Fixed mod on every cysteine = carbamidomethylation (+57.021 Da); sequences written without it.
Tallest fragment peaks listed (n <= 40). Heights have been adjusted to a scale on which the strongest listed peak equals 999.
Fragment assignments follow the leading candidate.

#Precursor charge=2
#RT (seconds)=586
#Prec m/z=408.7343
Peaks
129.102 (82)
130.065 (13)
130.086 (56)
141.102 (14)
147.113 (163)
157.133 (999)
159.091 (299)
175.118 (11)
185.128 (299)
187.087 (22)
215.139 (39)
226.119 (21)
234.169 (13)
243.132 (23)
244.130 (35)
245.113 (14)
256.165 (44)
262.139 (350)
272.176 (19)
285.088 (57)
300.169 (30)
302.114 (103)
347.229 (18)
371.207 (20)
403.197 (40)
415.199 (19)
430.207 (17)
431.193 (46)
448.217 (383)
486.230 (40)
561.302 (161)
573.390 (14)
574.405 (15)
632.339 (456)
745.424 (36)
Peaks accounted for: 157.133 = a2; 632.339 = y5; 448.217 = y3; 262.139 = y2; 159.091 = W immonium; 185.128 = b2; 147.113 = y1; 561.302 = y4; 302.114 = int WD; 129.102 = y1-H2O; 130.086 = y1-NH3; 431.193 = y3-NH3; 256.165 = b3; 486.230 = int ALWD; 745.424 = y6; 244.130 = y2-H2O; 300.169 = int LW; 371.207 = int ALW; 415.199 = int LWD; 272.176 = int LW-CO; 430.207 = y3-H2O; 245.113 = y2-NH3
Proposed peptide: ALALWDK
Confidence: 0.99
Modifications: none
Calculated mass: 815.4541 Da
Mass error: -0.1 ppm
Intensity explained: 92%
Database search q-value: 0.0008
Neutral mass: 815.454 Da
Order not fixed by the main ion series: none

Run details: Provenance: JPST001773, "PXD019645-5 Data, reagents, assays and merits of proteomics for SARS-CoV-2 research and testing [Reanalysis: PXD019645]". Protein cleavage by trypsin. Instrument = Orbitrap Fusion Lumos.